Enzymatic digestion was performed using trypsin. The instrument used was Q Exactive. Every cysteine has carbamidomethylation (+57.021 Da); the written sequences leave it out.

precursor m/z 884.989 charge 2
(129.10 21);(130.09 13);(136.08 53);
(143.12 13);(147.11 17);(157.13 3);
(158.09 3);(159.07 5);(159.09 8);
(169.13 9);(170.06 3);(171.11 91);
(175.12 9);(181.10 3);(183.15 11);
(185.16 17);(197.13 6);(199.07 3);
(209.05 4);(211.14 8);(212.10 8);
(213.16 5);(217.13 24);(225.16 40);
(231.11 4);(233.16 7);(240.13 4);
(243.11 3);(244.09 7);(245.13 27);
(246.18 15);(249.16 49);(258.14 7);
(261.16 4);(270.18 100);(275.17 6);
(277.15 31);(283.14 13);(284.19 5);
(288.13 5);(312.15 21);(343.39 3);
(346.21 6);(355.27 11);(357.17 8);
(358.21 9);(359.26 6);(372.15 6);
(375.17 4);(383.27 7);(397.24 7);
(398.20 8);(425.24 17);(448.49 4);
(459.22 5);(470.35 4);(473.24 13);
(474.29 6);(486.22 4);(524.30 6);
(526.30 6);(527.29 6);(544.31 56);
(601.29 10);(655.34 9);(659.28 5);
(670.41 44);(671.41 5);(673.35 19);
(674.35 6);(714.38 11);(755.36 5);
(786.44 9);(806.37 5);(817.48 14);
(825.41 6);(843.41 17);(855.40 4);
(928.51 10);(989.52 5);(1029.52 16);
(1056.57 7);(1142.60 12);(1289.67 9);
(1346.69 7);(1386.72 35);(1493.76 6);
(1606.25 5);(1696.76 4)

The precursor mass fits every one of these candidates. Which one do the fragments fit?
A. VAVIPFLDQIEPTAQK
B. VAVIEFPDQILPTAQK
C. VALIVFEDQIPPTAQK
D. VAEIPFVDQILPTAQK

VAVIPFLDQIEPTAQK, choice A.

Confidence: very strong, 99%
Peak labels: 129.10 is y1-18; 130.09 is y1-17; 143.12 is a2; 147.11 is y1; 171.11 is b2; 258.14 is y2-17; 270.18 is b3; 275.17 is y2; 284.19 is int. AVI; 346.21 is y3; 355.27 is a4; 357.17 is int. LDQ; 358.21 is int. IPF; 383.27 is b4; 398.20 is int. PTAQ; 473.24 is int. PFLD; 486.22 is int. DQIE; 526.30 is y5-18; 544.31 is y5; 601.29 is int. PFLDQ; 655.34 is y6-18; 673.35 is y6; 714.38 is int. PFLDQI; 786.44 is y7; 1029.52 is y9; 1142.60 is y10; 1289.67 is y11; 1386.72 is y12
Another precursor seems to contribute: YLFGTNEQFPVDIVK, charge 2, m/z 885.45; its peaks: 246.18 is y2; 277.15 is b2; 359.26 is y3; 670.41 is y6; 817.48 is y7; 1346.69 is y12; 1493.76 is y13